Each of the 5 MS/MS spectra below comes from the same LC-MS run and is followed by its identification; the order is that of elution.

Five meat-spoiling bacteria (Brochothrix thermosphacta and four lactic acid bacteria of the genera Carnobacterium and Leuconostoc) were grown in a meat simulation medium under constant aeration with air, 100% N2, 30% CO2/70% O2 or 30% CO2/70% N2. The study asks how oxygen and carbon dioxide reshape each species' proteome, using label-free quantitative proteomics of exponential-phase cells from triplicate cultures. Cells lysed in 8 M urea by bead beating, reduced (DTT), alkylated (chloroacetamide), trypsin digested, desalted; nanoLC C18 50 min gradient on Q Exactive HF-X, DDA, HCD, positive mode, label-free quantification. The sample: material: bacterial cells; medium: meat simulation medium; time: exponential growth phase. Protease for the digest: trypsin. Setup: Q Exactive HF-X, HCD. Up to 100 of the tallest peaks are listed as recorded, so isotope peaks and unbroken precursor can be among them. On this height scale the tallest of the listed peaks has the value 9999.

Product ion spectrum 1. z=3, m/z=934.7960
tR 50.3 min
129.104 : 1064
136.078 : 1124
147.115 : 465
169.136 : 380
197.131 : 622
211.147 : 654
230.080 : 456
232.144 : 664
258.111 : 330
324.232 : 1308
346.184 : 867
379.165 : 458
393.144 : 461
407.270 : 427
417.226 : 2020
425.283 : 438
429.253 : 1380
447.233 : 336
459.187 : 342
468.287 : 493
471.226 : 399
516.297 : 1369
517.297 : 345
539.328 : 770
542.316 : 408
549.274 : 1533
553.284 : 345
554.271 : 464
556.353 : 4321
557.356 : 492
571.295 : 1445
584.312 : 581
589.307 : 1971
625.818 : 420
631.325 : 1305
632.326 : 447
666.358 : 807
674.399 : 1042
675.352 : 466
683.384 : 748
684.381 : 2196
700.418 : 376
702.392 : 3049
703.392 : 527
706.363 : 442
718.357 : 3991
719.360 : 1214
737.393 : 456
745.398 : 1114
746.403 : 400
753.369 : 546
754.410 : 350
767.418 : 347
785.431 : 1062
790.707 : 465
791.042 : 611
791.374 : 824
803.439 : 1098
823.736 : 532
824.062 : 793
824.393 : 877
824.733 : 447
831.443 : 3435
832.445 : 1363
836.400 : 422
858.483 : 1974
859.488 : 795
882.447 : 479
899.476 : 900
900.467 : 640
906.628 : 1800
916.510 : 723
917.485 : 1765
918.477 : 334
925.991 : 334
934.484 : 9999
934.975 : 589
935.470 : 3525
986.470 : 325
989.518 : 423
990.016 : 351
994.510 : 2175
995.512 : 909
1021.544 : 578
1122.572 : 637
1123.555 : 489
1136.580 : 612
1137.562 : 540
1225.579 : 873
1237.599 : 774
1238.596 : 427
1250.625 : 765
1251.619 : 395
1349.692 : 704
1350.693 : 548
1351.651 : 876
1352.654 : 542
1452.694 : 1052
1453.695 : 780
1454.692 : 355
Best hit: KYGAEPVIYDNVTNDQYLSDVANGR via the M+1 peak (confidence 0.99)
Elemental formula: C122H185N33O43
Calculated monoisotopic mass: 2800.3304 Da
Bond coverage: 18 of 24
Peaks accounted for:
mz,ion
136.078,imm Y
232.144,y2
258.111,internal GAE
346.184,y3
393.144,internal YDN
417.226,y4
459.187,internal TNDQ
516.297,y5
517.297,y5 13C
549.274,b5
625.818,b11++
631.325,y6
632.326,y6 13C
675.352,b12++
718.357,y7
719.360,y7 13C
745.398,b7
746.403,b7 13C
831.443,y8
832.445,y8 13C
858.483,b8
859.488,b8 13C
994.510,y9
995.512,y9 13C
1021.544,b9
1122.572,y10
1136.580,b10
1237.599,y11
1238.596,y11 13C
1250.625,b11
1251.619,b11 13C
1349.692,b12
1350.693,b12 13C
1351.651,y12
1352.654,y12 13C
1452.694,y13
1453.695,y13 13C
1454.692,y13 13C2

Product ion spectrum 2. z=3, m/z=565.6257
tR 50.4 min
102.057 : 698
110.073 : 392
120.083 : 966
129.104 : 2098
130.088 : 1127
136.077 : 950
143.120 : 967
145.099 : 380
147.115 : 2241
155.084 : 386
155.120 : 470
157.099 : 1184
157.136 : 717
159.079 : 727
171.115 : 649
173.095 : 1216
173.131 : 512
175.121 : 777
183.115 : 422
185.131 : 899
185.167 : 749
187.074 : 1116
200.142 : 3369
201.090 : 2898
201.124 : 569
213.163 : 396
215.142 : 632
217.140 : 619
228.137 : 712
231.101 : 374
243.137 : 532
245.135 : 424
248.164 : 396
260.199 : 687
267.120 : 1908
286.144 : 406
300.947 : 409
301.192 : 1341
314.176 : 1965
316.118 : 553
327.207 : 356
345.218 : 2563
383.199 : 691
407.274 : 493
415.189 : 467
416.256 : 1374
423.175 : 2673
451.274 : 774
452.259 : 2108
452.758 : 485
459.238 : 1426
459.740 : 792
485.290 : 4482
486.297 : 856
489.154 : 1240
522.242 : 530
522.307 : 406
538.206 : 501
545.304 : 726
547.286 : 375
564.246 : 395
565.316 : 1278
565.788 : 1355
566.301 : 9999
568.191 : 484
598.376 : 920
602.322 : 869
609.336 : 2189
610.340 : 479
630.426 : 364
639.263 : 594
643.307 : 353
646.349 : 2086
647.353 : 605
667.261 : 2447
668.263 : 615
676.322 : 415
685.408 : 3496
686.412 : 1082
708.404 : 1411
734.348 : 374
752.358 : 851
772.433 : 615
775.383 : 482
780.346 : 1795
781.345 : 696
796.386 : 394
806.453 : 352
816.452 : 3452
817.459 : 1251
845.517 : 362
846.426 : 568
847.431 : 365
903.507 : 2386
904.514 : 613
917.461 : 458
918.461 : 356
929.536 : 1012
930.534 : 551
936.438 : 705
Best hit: VGEEVEIVGITEAPTK, carrying an aluminium ion in place of three protons (+23.958 Da) at an undetermined site (confidence 0.90)
Protein match: Elongation factor Tu (tuf, A0A2R7ZTT3)
Protein's organism: Carnobacterium divergens
Peaks accounted for:
mz,ion
102.057,imm E
129.104,a2
130.088,y1-NH3
147.115,y1
157.099,b2
248.164,y2
286.144,b3
327.207,y3-H2O
345.218,y3
416.256,y4
545.304,y5
639.263,a6
646.349,y6
647.353,y6 13C
667.261,b6
668.263,b6 13C
780.346,b7
781.345,b7 13C
816.452,y8
817.459,y8 13C
936.438,b9

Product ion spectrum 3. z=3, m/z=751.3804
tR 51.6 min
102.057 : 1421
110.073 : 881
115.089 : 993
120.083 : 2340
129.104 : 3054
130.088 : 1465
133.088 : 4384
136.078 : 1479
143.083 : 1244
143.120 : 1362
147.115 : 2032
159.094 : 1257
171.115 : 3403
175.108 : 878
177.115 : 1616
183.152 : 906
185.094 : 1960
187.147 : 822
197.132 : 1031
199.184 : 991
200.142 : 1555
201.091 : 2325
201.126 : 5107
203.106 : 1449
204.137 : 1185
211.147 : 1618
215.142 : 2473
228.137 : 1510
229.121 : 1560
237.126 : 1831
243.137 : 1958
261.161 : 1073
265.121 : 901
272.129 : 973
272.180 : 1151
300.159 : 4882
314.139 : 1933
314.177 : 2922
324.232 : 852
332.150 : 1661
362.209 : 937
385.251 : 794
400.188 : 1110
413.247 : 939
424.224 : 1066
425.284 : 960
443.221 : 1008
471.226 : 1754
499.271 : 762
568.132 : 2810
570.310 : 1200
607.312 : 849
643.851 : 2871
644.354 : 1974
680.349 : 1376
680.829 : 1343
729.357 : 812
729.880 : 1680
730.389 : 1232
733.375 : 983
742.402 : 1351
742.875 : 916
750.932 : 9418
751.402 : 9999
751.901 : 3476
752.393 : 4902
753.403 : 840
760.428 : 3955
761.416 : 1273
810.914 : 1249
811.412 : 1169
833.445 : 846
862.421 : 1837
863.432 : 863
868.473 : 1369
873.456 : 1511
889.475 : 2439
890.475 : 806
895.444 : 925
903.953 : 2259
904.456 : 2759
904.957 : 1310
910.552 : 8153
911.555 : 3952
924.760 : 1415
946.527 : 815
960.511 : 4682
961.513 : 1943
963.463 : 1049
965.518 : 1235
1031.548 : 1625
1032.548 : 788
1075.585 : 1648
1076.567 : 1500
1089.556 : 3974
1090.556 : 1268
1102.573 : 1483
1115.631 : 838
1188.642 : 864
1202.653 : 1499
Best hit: TTEIWDENFNNQLTEIRK via the M+1 peak (confidence 0.90)
Elemental formula: C98H151N27O34
Calculated monoisotopic mass: 2250.0917 Da
Bond coverage: 6 of 17
Protein match: Class I SAM-dependent methyltransferase (CKN69_03590, A0A2R7ZTL5)
Protein's organism: Carnobacterium divergens
Peaks accounted for:
mz,ion
102.057,imm E
120.083,imm F
129.104,y1-H2O
130.088,y1-NH3
147.115,y1
159.094,imm W
175.108,a2
185.094,b2-H2O
200.142,y3-NH3++
203.106,b2
314.139,b3-H2O
332.150,b3
810.914,y13++
811.412,y13++ 13C
895.444,y14-NH3++
903.953,y14++
904.456,y14++ 13C
904.957,y14++ 13C2
1115.631,y9

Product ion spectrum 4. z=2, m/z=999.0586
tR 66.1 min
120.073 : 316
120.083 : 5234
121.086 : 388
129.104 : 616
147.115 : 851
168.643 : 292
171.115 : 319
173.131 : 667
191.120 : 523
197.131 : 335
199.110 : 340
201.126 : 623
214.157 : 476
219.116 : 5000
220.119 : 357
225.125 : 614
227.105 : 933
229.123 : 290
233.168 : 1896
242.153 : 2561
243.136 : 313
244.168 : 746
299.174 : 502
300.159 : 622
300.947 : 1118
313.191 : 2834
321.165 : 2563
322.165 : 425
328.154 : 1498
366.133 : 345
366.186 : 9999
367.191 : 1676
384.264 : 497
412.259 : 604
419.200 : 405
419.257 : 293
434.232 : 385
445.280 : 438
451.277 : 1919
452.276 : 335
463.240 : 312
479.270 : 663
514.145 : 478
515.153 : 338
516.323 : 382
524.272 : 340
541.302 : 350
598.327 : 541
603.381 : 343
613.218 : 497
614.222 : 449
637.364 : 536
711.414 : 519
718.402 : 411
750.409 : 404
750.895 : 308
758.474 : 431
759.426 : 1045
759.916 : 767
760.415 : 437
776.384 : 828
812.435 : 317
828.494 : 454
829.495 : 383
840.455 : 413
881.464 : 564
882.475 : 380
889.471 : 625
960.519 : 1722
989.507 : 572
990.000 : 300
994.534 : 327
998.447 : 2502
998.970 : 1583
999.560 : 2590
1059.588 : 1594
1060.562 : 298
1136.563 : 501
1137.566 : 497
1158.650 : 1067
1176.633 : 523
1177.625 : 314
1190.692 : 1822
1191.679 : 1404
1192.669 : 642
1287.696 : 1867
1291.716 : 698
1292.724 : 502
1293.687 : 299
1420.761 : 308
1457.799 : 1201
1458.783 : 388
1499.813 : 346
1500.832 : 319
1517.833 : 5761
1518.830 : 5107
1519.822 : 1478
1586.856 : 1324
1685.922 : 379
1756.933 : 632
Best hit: FAFIPETPVLYDELTLK via the M+1 peak (confidence 0.99)
Elemental formula: C97H146N18O27
Calculated monoisotopic mass: 1995.0605 Da
Bond coverage: 11 of 16
Peaks accounted for:
mz,ion
120.083,imm F
121.086,imm F 13C
129.104,y1-H2O
147.115,y1
191.120,a2
219.116,b2
220.119,b2 13C
328.154,internal PET
366.186,b3
367.191,b3 13C
451.277,a4
452.276,a4 13C
479.270,b4
524.272,internal PETPV
603.381,y5
637.364,y11-H2O++
718.402,y6
750.409,y13-H2O++
750.895,y13-NH3++
759.426,y13++
881.464,y7
882.475,y7 13C
889.471,y15++
994.534,y8
1190.692,y10
1291.716,y11
1292.724,y11 13C
1420.761,y12
1499.813,y13-H2O
1517.833,y13
1518.830,y13 13C
1519.822,y13 13C2

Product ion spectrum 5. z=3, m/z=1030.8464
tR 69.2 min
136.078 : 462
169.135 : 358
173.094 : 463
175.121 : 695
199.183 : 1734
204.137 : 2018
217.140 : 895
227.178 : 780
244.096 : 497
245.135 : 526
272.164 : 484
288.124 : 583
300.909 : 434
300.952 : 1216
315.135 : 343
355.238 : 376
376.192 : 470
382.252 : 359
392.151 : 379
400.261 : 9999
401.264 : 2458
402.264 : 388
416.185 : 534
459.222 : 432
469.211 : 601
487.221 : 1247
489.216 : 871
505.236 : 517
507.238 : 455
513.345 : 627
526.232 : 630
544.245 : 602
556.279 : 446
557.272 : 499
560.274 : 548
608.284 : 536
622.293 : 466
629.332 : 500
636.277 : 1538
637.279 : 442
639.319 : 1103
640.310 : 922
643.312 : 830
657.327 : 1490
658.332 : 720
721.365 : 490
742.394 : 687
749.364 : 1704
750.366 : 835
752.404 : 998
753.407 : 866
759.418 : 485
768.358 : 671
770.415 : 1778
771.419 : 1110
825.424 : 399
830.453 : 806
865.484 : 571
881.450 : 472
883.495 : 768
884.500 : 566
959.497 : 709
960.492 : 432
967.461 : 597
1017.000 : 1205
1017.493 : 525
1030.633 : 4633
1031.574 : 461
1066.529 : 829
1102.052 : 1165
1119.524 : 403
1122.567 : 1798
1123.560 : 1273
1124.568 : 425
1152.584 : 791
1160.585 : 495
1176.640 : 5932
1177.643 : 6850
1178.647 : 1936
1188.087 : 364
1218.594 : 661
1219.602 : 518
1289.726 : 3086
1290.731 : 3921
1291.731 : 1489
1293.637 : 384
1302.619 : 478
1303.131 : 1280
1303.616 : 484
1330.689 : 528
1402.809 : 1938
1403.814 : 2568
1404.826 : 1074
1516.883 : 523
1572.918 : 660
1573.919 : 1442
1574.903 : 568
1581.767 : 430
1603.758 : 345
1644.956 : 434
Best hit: MLEDFIPIYDATVMNNVYEADMIPVGK via the M+2 peak (confidence 0.90)
Elemental formula: C139H214N30O43S3
Calculated monoisotopic mass: 3087.4643 Da
Bond coverage: 10 of 26
Protein match: Glutamyl-tRNA(Gln) amidotransferase subunit A (gatA, A0A5F0MIG2)
Protein's organism: Carnobacterium divergens
Peaks accounted for:
mz,ion
136.078,imm Y
204.137,y2
217.140,a2
245.135,b2
272.164,internal ATV
288.124,internal DAT
376.192,internal DFI
382.252,y4-H2O
392.151,internal EDF
400.261,y4
401.264,y4 13C
402.264,y4 13C2
505.236,internal LEDF
513.345,y5
560.274,internal PIYDA
608.284,a5
636.277,b5
637.279,b5 13C
721.365,a6
742.394,y7-NH3
749.364,b6
750.366,b6 13C
759.418,y7
830.453,y8
959.497,b8
960.492,b8 13C
1122.567,b9
1218.594,y22-NH3++